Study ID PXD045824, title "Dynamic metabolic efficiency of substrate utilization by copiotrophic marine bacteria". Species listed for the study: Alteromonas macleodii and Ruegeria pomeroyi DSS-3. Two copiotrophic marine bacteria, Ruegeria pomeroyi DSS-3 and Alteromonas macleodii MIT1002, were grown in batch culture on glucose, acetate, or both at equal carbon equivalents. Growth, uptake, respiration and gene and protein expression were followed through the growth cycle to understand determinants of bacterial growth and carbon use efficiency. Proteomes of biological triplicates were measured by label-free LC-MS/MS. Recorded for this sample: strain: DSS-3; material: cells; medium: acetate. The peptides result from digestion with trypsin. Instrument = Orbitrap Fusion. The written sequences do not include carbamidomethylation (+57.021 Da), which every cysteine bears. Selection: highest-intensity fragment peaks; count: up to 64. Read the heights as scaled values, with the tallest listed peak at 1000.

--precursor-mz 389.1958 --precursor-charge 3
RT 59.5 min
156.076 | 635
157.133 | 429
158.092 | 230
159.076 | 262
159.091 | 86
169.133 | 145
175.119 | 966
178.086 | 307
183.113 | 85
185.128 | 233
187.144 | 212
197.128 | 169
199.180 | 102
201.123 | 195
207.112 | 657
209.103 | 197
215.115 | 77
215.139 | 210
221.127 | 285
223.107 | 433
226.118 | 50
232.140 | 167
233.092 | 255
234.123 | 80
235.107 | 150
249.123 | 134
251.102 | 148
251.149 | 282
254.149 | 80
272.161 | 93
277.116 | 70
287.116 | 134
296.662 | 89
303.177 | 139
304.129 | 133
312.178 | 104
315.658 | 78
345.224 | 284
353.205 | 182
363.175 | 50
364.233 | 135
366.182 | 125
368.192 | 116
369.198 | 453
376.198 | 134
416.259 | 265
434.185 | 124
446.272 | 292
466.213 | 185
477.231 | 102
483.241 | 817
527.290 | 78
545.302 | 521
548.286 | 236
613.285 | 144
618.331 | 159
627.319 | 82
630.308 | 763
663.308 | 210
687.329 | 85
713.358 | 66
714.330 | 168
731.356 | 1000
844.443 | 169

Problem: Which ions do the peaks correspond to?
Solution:
ion	m/z
y1	175.12
y2	312.18
y3	369.20
y4	483.24
y5	630.31
y5(2+)	315.66
y6	731.36
y6(2+)	366.18
y7	844.44
b2	251.10
y1-NH3	158.09
y4-NH3	466.21
y5-NH3	613.29
y6-NH3	714.33
b2-H2O	233.09
b3-H2O	304.13
a2	223.11
int. AL-CO	157.13
int. SA	159.08
int. AL	185.13
int. LT-CO	187.14
int. LT-H2O	197.13
int. LT	215.14
int. TF-CO	221.13
int. TF	249.12
int. SAL-H2O	254.15
int. SAL	272.16

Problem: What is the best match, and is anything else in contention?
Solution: YSALTFNGHR
Confidence: 0.99

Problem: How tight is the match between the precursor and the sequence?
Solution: The error is -1.7 ppm, given a calculated m/z of 389.1965.

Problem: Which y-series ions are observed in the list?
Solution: y1, y2, y3, y4, y5, y6 and y7.